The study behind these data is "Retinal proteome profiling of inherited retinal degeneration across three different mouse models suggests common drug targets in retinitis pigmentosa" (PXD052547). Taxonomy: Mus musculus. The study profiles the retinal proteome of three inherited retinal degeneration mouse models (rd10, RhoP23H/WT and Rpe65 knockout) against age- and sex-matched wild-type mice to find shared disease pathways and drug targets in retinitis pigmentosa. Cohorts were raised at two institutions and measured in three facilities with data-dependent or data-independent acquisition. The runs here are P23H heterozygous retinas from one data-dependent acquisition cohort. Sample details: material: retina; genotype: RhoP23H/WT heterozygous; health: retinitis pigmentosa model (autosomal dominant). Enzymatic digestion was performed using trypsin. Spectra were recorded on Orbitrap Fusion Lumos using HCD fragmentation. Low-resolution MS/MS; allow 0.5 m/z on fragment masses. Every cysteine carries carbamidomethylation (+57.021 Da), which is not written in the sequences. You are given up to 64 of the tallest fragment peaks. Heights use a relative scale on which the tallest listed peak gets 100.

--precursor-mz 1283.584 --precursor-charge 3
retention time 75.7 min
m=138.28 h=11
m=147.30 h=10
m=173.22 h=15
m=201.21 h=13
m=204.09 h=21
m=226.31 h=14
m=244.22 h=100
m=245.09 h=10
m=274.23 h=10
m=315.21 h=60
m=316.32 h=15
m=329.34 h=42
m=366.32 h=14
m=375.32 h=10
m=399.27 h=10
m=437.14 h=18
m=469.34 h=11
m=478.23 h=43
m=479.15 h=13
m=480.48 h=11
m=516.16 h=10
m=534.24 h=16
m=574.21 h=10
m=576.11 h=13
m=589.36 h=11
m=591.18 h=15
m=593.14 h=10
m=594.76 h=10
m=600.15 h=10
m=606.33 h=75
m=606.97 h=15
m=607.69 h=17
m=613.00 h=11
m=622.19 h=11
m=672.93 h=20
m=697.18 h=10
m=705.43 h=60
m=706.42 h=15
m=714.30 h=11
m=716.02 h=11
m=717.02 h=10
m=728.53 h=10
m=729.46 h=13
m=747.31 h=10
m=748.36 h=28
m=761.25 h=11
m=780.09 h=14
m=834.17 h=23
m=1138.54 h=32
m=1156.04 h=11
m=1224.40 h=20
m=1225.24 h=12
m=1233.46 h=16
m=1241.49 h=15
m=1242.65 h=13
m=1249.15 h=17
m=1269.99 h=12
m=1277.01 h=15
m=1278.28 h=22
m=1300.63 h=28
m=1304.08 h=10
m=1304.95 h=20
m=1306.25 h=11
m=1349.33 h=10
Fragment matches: y2 +PK = 244.22, y3 +A = 315.21, y4 +Y = 478.23, y5 +Q = 606.33, y6 +V = 705.43, y11++ = 672.93, y23++ = 1304.08, b2 +SI = 201.21, b3 +Q = 329.34, b11 = 1241.49, a2 = 173.22, y4 isotope = 479.15, y6 isotope = 706.42, b11 isotope = 1242.65
ID: SIQYTDAGEYICTASNTIGQDSQSM[Oxidation]YLEVQYAPK with an M+1 precursor
Probability: 50%
Lower-ranked matches: SIQYTDAGEYICTASN[Deamidated]TIGQDSQSM[Oxidation]YLEVQYAPK, probability 15%; SIQYTDAGEYICTASNTIGQ[Deamidated]DSQSM[Oxidation]YLEVQYAPK, probability 10%; SIQYTDAGEYICTASNTIGQDSQ[Deamidated]SM[Oxidation]YLEVQYAPK, probability 10%
Organism: Mus musculus
Measured neutral mass: 3847.730 Da (M+1 peak)